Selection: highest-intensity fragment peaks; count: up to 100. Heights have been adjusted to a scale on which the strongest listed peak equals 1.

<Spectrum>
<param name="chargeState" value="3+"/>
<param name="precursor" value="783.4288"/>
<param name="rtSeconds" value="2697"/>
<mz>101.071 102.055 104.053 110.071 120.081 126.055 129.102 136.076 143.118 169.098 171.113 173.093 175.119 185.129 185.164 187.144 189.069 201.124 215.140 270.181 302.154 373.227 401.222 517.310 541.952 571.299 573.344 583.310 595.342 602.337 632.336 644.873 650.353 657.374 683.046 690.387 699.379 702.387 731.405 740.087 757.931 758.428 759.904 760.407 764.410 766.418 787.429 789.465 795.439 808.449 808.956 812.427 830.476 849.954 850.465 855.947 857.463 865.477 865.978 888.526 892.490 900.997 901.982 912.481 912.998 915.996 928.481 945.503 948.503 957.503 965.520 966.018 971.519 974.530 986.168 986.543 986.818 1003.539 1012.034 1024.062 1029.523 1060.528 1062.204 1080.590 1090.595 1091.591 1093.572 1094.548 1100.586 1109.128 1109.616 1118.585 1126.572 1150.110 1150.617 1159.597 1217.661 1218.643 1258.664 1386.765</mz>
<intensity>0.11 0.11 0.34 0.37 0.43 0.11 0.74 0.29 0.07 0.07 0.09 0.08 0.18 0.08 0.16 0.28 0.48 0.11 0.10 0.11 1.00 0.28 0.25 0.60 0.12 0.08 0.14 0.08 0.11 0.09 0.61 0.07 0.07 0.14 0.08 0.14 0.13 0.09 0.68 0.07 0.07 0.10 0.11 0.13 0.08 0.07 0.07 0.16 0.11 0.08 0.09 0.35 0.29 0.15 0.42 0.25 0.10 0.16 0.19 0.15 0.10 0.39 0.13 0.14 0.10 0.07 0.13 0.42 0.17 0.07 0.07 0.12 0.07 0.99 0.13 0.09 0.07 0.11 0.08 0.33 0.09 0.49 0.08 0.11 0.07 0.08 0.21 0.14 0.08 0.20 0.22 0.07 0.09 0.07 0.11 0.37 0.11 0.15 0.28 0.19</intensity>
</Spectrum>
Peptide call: MGLVFANTKKVVDDVVDGLTAR, probability 99%
Calculated mass: 2347.2570 Da
Error: +3.2 ppm
Share of listed intensity explained: 59%
Backbone bonds with an ion: 17 of 21
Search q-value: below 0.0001
Protein: RNA helicase (Amuc_0452, B2UNH8)
Order not shown by the fragments: M1-G2, G18-A21
Peaks accounted for: 175.119 = y1, 517.310 = y5, 632.336 = y6, 731.405 = y7, 830.476 = y8, 945.503 = y9, 1060.528 = y10, 1159.597 = y11, 1258.664 = y12, 1386.765 = y13, 757.931 = y14^2, 808.449 = y15^2, 865.477 = y16^2, 900.997 = y17^2, 974.530 = y18^2, 1024.062 = y19^2, 683.046 = y19^3, 189.069 = b2, 302.154 = b3, 401.222 = b4, 595.342 = b11^2, 644.873 = b12^2, 702.387 = b13^2, 759.904 = b14^2, 928.481 = y9-NH3, 571.299 = y11-H2O^2, 965.520 = y18-H2O^2, 966.018 = y18-NH3^2, 850.465 = b16-NH3^2, 373.227 = a4, 143.118 = int. GL-CO, 171.113 = int. GL, 173.093 = int. TA, 187.144 = int. LT-CO, 215.140 = int. LT, 270.181 = int. GLV, 104.053 = immonium M, 120.081 = immonium F, 758.428 = y14^2 13C, 760.407 = b14^2 13C, 808.956 = y15^2 13C, 865.978 = y16^2 13C

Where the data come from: This sample is of Akkermansia muciniphila ATCC BAA-835 origin. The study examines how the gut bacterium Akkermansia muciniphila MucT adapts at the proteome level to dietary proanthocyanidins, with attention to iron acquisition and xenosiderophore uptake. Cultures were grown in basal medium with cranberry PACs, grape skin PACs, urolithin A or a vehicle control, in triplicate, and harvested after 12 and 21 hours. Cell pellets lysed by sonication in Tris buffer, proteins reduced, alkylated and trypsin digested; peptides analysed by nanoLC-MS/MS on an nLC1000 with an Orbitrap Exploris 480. Recorded for this sample: strain: MucT (ATCC BAA-835); material: cells; medium: basal medium; treatment: vehicle control; time: 12 h. Digested with trypsin. Instrument and fragmentation method: Orbitrap Exploris 480, HCD.